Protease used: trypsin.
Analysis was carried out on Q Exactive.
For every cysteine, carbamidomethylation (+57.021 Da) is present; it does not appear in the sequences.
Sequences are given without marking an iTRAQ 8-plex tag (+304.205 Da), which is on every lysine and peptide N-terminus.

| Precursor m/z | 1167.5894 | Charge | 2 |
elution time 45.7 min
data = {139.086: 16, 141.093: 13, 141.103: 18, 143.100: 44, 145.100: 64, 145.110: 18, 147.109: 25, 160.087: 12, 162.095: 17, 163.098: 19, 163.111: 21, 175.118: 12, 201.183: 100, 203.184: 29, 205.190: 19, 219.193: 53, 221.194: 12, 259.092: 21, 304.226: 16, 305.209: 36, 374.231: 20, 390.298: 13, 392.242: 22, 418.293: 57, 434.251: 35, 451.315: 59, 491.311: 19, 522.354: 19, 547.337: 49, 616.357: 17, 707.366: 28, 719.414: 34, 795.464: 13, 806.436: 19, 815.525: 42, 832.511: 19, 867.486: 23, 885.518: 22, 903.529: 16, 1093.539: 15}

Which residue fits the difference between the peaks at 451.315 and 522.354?
With a residue mass of 71.037, alanine (A) matches the gap of 71.039.

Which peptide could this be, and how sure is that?
IECVSAETTEDCIAK, 0.99

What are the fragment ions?
451.315 -> y1, 522.354 -> y2, 795.464 -> y4, 418.293 -> b1, 547.337 -> b2, 707.366 -> b3, 806.436 -> b4, 1093.539 -> b7, 390.298 -> a1, 305.209 -> cleaved tag